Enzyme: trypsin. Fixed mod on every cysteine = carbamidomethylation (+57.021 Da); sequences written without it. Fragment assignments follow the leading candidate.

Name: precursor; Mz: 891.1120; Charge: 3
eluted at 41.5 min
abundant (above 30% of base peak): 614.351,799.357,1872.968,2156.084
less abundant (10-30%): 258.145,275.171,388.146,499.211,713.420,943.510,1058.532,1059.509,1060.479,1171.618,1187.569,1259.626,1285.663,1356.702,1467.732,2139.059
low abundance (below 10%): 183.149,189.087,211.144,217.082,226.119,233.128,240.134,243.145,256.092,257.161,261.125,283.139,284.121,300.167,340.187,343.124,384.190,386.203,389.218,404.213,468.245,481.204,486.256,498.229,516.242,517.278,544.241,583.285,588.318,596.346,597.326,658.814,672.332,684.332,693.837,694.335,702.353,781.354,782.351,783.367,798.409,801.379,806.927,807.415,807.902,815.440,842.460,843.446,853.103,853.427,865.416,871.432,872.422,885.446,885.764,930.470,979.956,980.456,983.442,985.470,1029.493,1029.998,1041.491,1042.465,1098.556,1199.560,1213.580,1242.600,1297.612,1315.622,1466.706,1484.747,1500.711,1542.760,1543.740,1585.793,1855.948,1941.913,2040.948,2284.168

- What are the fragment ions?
  y2 +QK: 275.171
y3 +E: 404.213
y5 +PL: 614.351
y6 +V: 713.420
y7 +E: 842.460
y8 +T: 943.510
y9 +D: 1058.532
y10 +L: 1171.618
y11 +N: 1285.663
y12 +A: 1356.702
y13 +Q: 1484.747
y14 2+ +K: 806.927
y16 +PY: 1872.968
y19 +PAD: 2156.084
y20 +K: 2284.168
b2 +DT: 217.082
b4 +GN: 388.146
b5 +K: 516.242
b7 +PA: 684.332
b8 +D: 799.357
b11 +PYK: 1187.569
b12 +Q: 1315.622
b13 2+ +A: 693.837
b14 +N: 1500.711
b18 2+: 979.956
b19 2+ +V: 1029.493
y2-H2O: 257.161
y2-NH3: 258.145
y3-H2O: 386.203
y5-H2O: 596.346
y5-NH3: 597.326
y13-NH3: 1467.732
y16-NH3: 1855.948
y19-NH3: 2139.059
b3-H2O: 256.092
b5-H2O: 498.229
b5-NH3: 499.211
b8-H2O: 781.354
b12-H2O: 1297.612
b19-NH3: 2040.948
a2: 189.087
PL-CO internal: 183.149
PL internal: 211.144
PY-CO internal: 233.128
NK internal: 243.145
PY internal: 261.125
GNK internal: 300.167
PLE internal: 340.187
PYK internal: 389.218
PLEQ internal: 468.245
PYKQ internal: 517.278
PADPY internal: 544.241
PYKQA internal: 588.318
PADPYK internal: 672.332
PYKQAN internal: 702.353

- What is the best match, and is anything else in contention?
  DTGNKPADPYKQANLDTEVPLEQK [almost certain, 99%]

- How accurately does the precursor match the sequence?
  Compared with the calculated m/z (891.1118), the error amounts to +0.2 ppm.

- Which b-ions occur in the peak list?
  b2, b4, b5, b7, b8, b11, b12, b13, b14, b18 and b19.

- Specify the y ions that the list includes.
  y2, y3, y5, y6, y7, y8, y9, y10, y11, y12, y13, y14, y16, y19 and y20.

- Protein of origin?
  General stress protein FMN-binding split barrel domain-containing protein (SMACR_00802, A0A8S8ZZU6), residues 63 to 86.